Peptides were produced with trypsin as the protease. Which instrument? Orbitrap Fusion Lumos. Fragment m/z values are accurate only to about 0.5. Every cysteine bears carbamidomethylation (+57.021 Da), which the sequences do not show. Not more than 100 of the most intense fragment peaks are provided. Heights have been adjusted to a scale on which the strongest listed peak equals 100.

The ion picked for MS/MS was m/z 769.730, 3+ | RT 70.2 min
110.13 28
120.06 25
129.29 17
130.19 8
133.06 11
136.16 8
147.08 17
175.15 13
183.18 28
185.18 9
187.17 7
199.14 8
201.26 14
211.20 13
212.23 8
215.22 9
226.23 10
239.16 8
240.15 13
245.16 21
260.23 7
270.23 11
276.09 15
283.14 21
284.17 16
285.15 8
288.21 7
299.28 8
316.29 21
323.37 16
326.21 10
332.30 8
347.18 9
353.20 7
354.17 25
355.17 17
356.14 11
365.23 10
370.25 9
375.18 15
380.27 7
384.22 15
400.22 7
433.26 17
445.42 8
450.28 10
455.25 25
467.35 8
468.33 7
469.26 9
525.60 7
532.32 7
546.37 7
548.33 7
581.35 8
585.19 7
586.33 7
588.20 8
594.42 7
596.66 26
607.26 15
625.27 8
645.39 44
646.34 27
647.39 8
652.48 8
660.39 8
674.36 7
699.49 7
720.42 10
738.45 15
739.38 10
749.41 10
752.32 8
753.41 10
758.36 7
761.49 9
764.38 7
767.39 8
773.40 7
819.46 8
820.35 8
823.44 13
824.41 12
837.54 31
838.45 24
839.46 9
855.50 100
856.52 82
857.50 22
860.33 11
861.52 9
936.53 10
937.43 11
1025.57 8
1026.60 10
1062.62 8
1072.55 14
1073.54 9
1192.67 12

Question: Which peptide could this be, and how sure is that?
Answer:
#1 LGHTDTLVVCDAGLPIPNSTAR | 0.99

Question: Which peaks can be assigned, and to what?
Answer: 175.15 y(1), 347.18 y(3), 548.33 y(5), 645.39 y(6), 323.37 y(6)^2, 758.36 y(7), 855.50 y(8), 1025.57 y(10), 625.27 b(6), 738.45 b(7), 837.54 b(8), 936.53 b(9), 937.43 b(18)^2, 607.26 b(6)-H2O, 720.42 b(7)-H2O, 819.46 b(8)-H2O, 110.13 imm H

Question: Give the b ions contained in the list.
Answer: b6, b7, b8, b9 and b18.

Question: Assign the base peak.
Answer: m/z 855.50: y(8), the last 8 residues (PIPNSTAR), charge 1+.

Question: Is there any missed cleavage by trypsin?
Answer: No.

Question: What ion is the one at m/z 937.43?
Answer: The ion b(18)^2 accounts for m/z 937.43: the first 18 residues (LGHTDTLVVCDAGLPIPN), charge 2+.